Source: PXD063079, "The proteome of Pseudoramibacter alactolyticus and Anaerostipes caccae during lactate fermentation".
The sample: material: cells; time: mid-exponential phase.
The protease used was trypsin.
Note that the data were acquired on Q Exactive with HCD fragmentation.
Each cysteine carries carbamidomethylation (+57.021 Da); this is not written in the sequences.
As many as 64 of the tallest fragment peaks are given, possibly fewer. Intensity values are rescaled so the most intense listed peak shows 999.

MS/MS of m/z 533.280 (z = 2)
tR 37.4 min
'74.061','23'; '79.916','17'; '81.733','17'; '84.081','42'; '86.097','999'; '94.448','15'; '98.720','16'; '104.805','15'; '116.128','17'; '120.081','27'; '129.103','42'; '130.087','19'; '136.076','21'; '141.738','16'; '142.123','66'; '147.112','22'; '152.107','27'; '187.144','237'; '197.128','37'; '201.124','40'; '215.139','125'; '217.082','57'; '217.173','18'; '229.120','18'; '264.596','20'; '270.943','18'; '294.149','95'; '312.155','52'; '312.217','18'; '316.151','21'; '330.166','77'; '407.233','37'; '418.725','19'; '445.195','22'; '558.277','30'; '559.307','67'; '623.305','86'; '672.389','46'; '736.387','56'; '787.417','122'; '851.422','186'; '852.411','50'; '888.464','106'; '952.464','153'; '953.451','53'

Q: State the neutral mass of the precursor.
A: Applying (m/z − 1.00728) × 2 yields 1064.545 Da.

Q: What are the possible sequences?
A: ITDLSELM(ox)K (99%)

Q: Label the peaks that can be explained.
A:
mz,ion
74.061,immonium T
84.081,immonium K-17
86.097,immonium L/I
129.103,y1-18
130.087,y1-17
147.112,y1
187.144,a2
197.128,b2-18
201.124,LS internal
215.139,b2
217.082,TD internal
229.120,DL internal
294.149,y2
312.155,y5^2+
316.151,DLS internal
330.166,b3
407.233,y3
445.195,DLSE internal
559.307,y5-64
623.305,y5
672.389,y6-64
736.387,y6
787.417,y7-64
851.422,y7
888.464,y8-64
952.464,y8

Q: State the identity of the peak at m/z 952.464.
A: The annotation at m/z 952.464 is y8, which stands for the last 8 residues (TDLSELMK), charge 1+.

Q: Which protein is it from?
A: Electron transfer flavoprotein FAD-binding domain protein (etfA, B0MCR0, Anaerostipes caccae), residues 11 to 19.

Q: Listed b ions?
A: b2 and b3.

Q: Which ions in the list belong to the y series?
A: y1, y2, y3, y5, y6, y7 and y8.